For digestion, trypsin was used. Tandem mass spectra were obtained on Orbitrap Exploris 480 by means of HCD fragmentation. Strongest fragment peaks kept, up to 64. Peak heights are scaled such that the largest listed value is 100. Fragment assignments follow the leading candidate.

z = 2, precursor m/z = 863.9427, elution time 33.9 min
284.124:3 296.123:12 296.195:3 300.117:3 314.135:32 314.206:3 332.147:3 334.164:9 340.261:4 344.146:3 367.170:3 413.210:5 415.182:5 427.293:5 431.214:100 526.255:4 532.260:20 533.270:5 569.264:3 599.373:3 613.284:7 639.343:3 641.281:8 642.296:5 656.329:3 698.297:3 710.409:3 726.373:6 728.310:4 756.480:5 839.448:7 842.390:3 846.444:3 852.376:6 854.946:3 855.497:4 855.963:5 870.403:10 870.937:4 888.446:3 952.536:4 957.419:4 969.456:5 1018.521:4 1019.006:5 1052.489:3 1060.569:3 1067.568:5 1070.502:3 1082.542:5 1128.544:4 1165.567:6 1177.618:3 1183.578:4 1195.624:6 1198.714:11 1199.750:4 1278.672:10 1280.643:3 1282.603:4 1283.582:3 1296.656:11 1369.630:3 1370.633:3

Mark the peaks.
int PDA = 284.124, int PTD-H2O = 296.123, int LLS-H2O = 296.195, int SPD = 300.117, int PTD = 314.135, int LLS = 314.206, y3+ = 334.164, b3+ = 340.261, y4-H2O+ = 413.210, int ELDG = 415.182, b4+ = 427.293, y4+ = 431.214, int PDAEL = 526.255, y5+ = 532.260, int PDAELD = 641.281, b7+ = 710.409, b8+ = 839.448, prec-H2O++ = 854.946, y9+ = 888.446, b9+ = 952.536, b10+ = 1067.568, y11-H2O+ = 1070.502, b12-H2O+ = 1177.618, b12+ = 1195.624, b13-H2O+ = 1278.672, y13-H2O+ = 1282.603, b13+ = 1296.656, y14-H2O+ = 1369.630, y14-H2O+ M+1 = 1370.633

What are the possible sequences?
LLLSPDAELDGATPTDV
Certainty: confident, 99%